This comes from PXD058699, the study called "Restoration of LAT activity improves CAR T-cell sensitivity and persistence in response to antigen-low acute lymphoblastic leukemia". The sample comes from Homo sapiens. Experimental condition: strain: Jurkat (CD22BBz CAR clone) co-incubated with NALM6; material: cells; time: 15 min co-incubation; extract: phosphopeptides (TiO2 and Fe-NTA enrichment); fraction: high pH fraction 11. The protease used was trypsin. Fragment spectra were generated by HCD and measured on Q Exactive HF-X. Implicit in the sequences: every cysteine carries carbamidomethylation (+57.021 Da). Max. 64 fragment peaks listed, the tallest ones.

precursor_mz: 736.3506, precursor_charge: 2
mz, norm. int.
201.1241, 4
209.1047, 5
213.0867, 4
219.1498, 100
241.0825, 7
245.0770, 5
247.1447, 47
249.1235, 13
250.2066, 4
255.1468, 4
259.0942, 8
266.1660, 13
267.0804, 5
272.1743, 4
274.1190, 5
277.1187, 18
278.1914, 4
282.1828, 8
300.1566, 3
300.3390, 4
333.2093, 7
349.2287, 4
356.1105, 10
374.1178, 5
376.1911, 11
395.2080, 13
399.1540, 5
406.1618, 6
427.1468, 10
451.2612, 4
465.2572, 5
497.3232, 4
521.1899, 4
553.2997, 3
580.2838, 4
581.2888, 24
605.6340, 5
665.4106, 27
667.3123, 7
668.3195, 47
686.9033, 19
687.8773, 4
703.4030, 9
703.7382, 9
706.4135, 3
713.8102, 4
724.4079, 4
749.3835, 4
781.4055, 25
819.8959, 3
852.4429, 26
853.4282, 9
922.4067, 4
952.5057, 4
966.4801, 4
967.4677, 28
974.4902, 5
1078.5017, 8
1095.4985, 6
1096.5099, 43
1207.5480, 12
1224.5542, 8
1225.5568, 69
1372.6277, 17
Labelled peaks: y2 (266.1660), y3 (395.2080), y4 (581.2888), y5 (668.3195), y6 (781.4055), y7 (852.4429), y8 (967.4677), y9 (1096.5099), y10 (1225.5568), y11 (1372.6277), b2 (247.1447), b3 (376.1911), y9-H2O (1078.5017), y10-H2O (1207.5480), a2 (219.1498), LS internal (201.1241), EE-H2O internal (241.0825), ED internal (245.0770), FE-CO internal (249.1235), EE internal (259.0942), SW internal (274.1190), FE internal (277.1187), DAL internal (300.1566), EED-H2O internal (356.1105), EED internal (374.1178), FEE internal (406.1618), FEED internal (521.1899)
Putative IDs:
- VFEEDALSWEDK(+4.03) (0.99)
Mods: a SILAC label on K12
Formula: C66H90[2H]4N14O24
Error: +3.4 ppm
Explained intensity: 72%
Backbone bonds with an ion: 10 of 11
Organism: Homo sapiens
Residues whose order the peaks leave open: D11-K12